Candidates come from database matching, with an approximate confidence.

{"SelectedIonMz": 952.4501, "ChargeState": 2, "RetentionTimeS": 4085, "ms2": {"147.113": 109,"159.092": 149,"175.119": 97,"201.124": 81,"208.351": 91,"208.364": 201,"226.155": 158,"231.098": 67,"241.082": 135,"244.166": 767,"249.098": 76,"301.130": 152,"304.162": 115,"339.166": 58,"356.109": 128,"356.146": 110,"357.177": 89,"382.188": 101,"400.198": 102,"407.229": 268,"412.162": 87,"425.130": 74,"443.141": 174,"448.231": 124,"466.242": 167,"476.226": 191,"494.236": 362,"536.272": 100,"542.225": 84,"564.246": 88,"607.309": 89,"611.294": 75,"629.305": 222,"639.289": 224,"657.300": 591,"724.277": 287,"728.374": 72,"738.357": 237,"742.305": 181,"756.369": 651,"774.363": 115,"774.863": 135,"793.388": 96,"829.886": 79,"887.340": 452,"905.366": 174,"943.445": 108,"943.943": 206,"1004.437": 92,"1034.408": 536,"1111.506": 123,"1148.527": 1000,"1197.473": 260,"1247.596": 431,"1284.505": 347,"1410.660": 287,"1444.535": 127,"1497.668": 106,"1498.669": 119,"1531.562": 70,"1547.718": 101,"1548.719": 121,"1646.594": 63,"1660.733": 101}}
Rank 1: EVQHYVPEEWAEYPK, confident
Mods: none | Mass error: +3.6 ppm | Explained intensity: 67% | Bond coverage: 10 of 14 | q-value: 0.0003 | Protein match: G-protein coupled receptor 37-like 1 (Gpr37l1, Q99JG2) | Location: 55-69 | Species: Mus musculus
What each peak is: 147.113 -> y1, 244.166 -> y2, 407.229 -> y3, 536.272 -> y4, 607.309 -> y5, 793.388 -> y6, 1148.527 -> y9, 1247.596 -> y10, 1410.660 -> y11, 1547.718 -> y12, 774.363 -> y12^2, 357.177 -> b3, 494.236 -> b4, 657.300 -> b5, 756.369 -> b6, 1111.506 -> b9, 1497.668 -> b12, 1660.733 -> b13, 226.155 -> y2-H2O, 829.886 -> y13-NH3^2, 339.166 -> b3-H2O, 476.226 -> b4-H2O, 639.289 -> b5-H2O, 738.357 -> b6-H2O, 201.124 -> a2, 466.242 -> a4, 629.305 -> a5, 728.374 -> a6, 943.445 -> precursor-H2O^2, 943.943 -> precursor-NH3^2, 301.130 -> HY internal, 356.146 -> PEE internal, 400.198 -> HYV internal, 542.225 -> PEEW internal, 742.305 -> PEEWAE internal, 159.092 -> immonium W, 774.863 -> y12^2 13C, 1498.669 -> b12 13C, 1548.719 -> y12 13C

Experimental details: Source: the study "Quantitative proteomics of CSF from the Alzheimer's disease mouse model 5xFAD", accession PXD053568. The sample was sourced from Mus musculus. The sample: material: cerebrospinal fluid. enzyme=trypsin. Precursors were fragmented using HCD; instrument: Q Exactive HF.